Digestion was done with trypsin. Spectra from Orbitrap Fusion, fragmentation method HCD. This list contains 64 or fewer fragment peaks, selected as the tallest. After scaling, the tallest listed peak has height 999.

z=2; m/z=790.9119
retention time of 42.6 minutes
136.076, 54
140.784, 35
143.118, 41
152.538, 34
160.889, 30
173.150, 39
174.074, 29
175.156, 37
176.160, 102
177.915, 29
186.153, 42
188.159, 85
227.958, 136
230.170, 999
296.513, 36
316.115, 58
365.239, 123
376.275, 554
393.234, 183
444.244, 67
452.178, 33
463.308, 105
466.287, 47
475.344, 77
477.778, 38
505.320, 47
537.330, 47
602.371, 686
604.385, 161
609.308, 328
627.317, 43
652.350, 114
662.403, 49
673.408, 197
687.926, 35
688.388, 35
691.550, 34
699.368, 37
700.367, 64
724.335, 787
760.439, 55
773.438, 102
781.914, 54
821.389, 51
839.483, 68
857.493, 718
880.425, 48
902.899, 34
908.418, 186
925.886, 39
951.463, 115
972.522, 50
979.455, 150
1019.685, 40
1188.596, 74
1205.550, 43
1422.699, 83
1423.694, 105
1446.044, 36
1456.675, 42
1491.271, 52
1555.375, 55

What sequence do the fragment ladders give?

The precursor at m/z 790.9119 with charge 2+ has a neutral mass of 1579.809 Da.

The y ladder begins at 19.018 (water plus a proton) and is read from the C-terminus:
y1 376.275: +357.257 = K(+229.16)
y2 505.320: +129.045 = E
y3 602.371: +97.051 = P
y4 673.408: +71.037 = A
y5 760.439: +87.031 = S
y6 857.493: +97.054 = P
y7 972.522: +115.029 = D
y9 1188.596: +216.074 = possibly D + T, or E + S
Beyond the last y ion, up to the whole peptide (MH+): 392.22 = Y with the terminal +229.16

We read the b series from the N-terminus, starting from a proton (1.007):
b1 393.234: +392.227 = Y with the terminal +229.16
b3 609.308: +216.074 = possibly D + T, or E + S
b4 724.335: +115.027 = D
b5 821.389: +97.054 = P
b6 908.418: +87.029 = S
b7 979.455: +71.037 = A
b9 1205.550: +226.095 = possibly E + P
Last b -> MH+ - H2O (whole peptide): 357.26 = K(+229.16)

That gives (tmt)-Y{216.074}DPSAPEK(tmt); these steps do not settle the rest.

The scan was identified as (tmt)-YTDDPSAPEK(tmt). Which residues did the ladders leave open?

Gap 216.074 -> TD (216.075)
The whole peptide comes to 1579.814 Da, against 1579.809 measured.

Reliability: near certain, 99%
Fragment annotation: Imm-Y 136.08, cleaved tag 230.17, a1 365.24, y1 376.28, b1 393.23, a2 466.29, y2 505.32, y3 602.37, b3 609.31, y4 673.41, b4 724.34, y5 760.44, precursor-H2O(2+) 781.91, b5 821.39, y6-H2O 839.48, y6 857.49, a6 880.43, b6 908.42, a7 951.46, y7 972.52, b7 979.46, y9 1188.60, b9 1205.55